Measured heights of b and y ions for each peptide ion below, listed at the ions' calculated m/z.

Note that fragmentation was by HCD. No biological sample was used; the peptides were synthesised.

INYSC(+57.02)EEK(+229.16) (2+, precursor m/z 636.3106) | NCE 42
228.134 100 b2
376.276 83 y1
391.198 7 b3
397.699 3 y4++
505.318 77 y2
634.361 52 y3
794.392 35 y4
881.424 44 y5
1044.487 9 y6
1158.530 1 y7

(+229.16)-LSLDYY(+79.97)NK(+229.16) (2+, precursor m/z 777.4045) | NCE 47
343.254 84 b1
376.276 39 y1
430.286 74 b2
490.319 26 y2
543.370 15 b3
658.397 100 b4
733.348 7 y3
821.461 13 b5
896.412 6 y4

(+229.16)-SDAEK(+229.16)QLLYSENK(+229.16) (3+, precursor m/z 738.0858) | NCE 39
317.202 9 b1
376.276 26 y1
432.229 50 b2
490.319 34 y2
495.287 19 b5++
503.266 7 b3
559.316 74 b6++
615.858 100 b7++
619.361 18 y3
632.309 17 b4
672.400 82 b8++
706.393 70 y4
753.932 29 b9++
790.974 17 y9++
797.448 11 b10++
855.496 4 y10++
861.969 13 b11++
869.457 54 y5
891.014 24 y11++
918.991 7 b12++
948.528 7 y12++
982.541 24 y6
989.567 3 b5
1095.625 9 y7
1117.625 5 b6
1223.683 4 y8
1230.709 3 b7
1343.793 3 b8

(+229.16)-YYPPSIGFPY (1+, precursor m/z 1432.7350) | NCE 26
279.134 2 y2
393.234 7 b1
556.297 34 b2
653.350 8 b3
780.393 3 y7
837.434 14 b5
877.445 100 y8
950.518 30 b6
1007.540 16 b7
1040.509 18 y9
1154.608 62 b8
1251.661 2 b9

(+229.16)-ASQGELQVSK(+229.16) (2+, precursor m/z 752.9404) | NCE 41
301.207 81 b1
376.276 81 y1
388.239 51 b2
463.308 61 y2
516.298 56 b3
562.376 36 y3
573.319 46 b4
690.435 29 y4
702.362 100 b5
803.519 31 y5
815.446 47 b6
943.505 79 b7
989.583 30 y7
1204.673 20 y9

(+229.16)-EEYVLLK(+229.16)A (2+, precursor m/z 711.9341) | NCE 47
359.213 50 b1
447.313 26 y2
488.255 100 b2
560.397 18 y3
651.319 94 b3
673.481 13 y4
750.387 61 b4
772.549 4 y5
863.471 27 b5
976.555 4 b6

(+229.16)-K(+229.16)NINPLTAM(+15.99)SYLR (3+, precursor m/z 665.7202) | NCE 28
175.119 14 y1
288.203 3 y2
294.218 5 b1++
351.239 11 b2++
407.781 33 b3++
464.803 100 b4++
513.329 10 b5++
534.281 7 y9++
538.298 6 y4
569.871 28 b6++
620.395 14 b7++
701.471 3 b2
729.431 4 b9++
756.371 4 y6
772.947 4 b10++
814.555 3 b3
854.479 2 b11++
857.419 12 y7
911.021 3 b12++
928.598 8 b4
1067.555 13 y9
1181.598 6 y10